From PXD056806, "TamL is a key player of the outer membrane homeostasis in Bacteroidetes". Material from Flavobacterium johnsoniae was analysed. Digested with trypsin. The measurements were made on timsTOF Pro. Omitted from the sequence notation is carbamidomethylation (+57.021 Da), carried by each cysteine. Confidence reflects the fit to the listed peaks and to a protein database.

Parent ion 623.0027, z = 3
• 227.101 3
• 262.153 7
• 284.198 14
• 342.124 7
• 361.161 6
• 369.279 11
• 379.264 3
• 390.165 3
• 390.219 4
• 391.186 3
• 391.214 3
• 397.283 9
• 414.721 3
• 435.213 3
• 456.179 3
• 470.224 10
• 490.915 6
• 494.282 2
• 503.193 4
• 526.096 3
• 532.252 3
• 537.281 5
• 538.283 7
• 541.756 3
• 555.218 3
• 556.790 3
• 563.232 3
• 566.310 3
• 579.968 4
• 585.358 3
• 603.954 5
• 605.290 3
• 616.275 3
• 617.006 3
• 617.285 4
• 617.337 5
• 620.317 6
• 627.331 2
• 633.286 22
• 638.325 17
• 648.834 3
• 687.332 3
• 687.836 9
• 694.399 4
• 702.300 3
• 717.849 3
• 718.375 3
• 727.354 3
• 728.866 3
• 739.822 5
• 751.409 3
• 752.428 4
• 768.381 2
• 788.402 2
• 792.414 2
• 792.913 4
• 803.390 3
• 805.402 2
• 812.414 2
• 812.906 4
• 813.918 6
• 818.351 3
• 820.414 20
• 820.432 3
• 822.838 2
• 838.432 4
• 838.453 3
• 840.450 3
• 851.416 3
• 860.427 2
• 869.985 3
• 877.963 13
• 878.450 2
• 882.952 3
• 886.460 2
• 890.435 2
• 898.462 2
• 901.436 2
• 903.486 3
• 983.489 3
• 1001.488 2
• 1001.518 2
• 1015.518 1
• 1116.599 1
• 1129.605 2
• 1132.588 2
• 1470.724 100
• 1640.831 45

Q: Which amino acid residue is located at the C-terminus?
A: Arginine, symbol R.

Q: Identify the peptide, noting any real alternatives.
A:
  LLGLPEDKYSLTFQSR (prob. 99%)

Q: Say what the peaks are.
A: 262.15: y2 +SR, 537.28: y4 +FQ, 638.33: y5 +T, 751.41: y6 +L, 838.43: y7 +S, 1001.52: y8 +Y, 1129.61: y9 +K, 687.33: y11²⁺ +ED, 1470.72: y12 +P, 792.41: y13²⁺ +L, 1640.83: y14 +G, 284.20: b3 +LLG, 397.28: b4 +L, 1116.60: b10, 620.32: y5-H2O, 820.43: y7-H2O, 983.49: y8-H2O, 556.79: y9-NH3²⁺, 727.35: y12-NH3²⁺, 812.41: y14-NH3²⁺, 379.26: b4-H2O, 617.01: p-H2O³⁺, 617.34: p-NH3³⁺, 470.22: int PEDK, 792.91: y13²⁺ M+1